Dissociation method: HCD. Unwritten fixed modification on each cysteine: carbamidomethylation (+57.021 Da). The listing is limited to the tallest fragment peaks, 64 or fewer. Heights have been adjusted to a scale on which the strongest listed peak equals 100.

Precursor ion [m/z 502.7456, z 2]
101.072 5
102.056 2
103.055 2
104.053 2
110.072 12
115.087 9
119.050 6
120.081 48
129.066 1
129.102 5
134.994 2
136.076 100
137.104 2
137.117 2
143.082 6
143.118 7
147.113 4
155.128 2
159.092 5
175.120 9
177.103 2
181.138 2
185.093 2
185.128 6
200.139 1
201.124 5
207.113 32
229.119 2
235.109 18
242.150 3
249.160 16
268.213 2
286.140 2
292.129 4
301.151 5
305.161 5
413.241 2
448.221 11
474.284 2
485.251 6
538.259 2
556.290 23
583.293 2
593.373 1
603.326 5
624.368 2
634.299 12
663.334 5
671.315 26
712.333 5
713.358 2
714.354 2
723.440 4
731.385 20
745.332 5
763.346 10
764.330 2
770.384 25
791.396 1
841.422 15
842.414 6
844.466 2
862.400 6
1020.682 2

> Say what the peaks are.
ion	m/z
y1 +R	175.120
y3 +YF	485.251
y4 +A	556.290
y5 +D	671.315
y6 +V	770.384
y7 +A	841.422
b2 +YA	235.109
y2-NH3	305.161
a2	207.113
internal-AVD	286.140
F immonium	120.081
Y immonium	136.076

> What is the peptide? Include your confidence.
#1 YAVDAYFR (prob. 99%)